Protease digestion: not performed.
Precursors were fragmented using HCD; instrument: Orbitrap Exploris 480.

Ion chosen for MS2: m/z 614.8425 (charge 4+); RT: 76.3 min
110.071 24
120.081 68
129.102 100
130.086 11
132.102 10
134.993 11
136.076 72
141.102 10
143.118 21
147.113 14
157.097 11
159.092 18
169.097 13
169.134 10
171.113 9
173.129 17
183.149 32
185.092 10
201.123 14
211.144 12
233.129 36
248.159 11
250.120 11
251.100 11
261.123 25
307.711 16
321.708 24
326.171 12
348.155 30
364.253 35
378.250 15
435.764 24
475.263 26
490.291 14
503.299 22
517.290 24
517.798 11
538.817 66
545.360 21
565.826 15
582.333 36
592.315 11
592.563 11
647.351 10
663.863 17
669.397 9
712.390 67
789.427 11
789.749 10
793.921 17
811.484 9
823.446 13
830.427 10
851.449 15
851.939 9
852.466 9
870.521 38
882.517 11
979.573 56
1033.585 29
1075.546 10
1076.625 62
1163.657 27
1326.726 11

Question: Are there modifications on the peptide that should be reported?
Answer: No.

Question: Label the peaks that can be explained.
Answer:
120.081  immonium F
129.102  y1-H2O
130.086  y1-NH3
136.076  immonium Y
141.102  internal PA-CO
147.113  y1
157.097  internal SP-CO
169.097  internal PA
183.149  internal PI-CO
185.092  internal SP
211.144  internal PI
233.129  internal YP-CO
248.159  y2
261.123  internal YP
321.708  b5 2+
326.171  internal PID
348.155  internal PYS
378.250  b6 2+
435.764  b7 2+
475.263  y12 3+
490.291  y8 2+
538.817  y9 2+
545.360  b4
565.826  b9 2+
582.333  y10 2+
647.351  b10 2+
663.863  y11 2+
712.390  y12 2+
793.921  y13 2+
811.484  y6
823.446  b14 2+
870.521  b7
882.517  y7
979.573  y8
1033.585  b8
1076.625  y9
1163.657  y10
1326.726  y11

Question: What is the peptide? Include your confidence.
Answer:
- RLKFPIDYPYSPPAFRFLTK (confidence 0.99)

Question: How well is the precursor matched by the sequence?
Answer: Since the calculated m/z is 614.8427, the error works out to -0.3 ppm.

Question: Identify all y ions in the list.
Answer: y1, y2, y6, y7, y8, y9, y10, y11, y12 and y13.

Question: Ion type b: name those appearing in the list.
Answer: b4, b5, b6, b7, b8, b9, b10 and b14.

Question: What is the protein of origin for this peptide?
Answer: Ubiquitin-conjugating enzyme E2 R1 (CDC34, P49427, Homo sapiens), residues 61 to 80.